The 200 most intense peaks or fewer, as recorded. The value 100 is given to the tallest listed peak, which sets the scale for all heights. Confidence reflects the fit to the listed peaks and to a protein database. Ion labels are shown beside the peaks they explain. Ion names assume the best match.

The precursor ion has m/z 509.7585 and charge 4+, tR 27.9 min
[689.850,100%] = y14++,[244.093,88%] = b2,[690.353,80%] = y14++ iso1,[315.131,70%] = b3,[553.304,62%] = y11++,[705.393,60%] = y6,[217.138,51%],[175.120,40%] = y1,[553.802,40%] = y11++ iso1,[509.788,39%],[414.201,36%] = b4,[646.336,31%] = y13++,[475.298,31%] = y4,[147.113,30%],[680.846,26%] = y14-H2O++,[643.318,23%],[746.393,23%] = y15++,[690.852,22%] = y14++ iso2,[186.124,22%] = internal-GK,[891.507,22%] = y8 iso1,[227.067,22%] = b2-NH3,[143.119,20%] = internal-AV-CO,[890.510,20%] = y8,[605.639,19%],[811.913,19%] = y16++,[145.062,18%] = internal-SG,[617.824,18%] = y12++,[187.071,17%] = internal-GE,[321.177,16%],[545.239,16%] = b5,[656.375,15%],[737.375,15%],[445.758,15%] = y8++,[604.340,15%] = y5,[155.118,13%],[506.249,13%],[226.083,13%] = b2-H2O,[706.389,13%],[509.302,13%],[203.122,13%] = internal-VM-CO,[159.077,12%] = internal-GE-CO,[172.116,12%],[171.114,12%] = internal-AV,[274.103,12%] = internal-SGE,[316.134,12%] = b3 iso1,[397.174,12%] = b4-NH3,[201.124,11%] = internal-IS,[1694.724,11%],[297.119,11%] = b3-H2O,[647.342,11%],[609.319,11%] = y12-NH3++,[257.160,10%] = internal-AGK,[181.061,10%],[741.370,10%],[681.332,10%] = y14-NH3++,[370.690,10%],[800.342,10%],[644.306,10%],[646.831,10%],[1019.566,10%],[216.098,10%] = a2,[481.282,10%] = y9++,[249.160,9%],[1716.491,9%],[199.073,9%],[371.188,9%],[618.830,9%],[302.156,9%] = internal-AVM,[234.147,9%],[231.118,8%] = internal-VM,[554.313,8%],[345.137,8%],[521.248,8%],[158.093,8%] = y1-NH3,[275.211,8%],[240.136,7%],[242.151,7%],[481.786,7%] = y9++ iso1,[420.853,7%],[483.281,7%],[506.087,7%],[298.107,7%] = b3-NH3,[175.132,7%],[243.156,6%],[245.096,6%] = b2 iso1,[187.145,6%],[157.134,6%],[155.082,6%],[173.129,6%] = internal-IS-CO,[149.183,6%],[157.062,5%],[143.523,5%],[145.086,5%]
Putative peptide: DQAVMISGESGAGKTEATKR
Chance of being right: 99%
Molecular formula: C82H142N26O32S
Share of listed intensity explained: 68%
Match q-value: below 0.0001
Protein: Unconventional myosin-Ic (MYO1C, O00159)
Residues whose order the peaks leave open: D1-Q2, S10-G11, G13-K14, A17-K19

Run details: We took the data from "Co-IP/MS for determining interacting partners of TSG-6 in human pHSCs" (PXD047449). The sample was sourced from Homo sapiens. Protein digestion was performed with trypsin. Fragmentation by HCD; spectra measured on Orbitrap Fusion.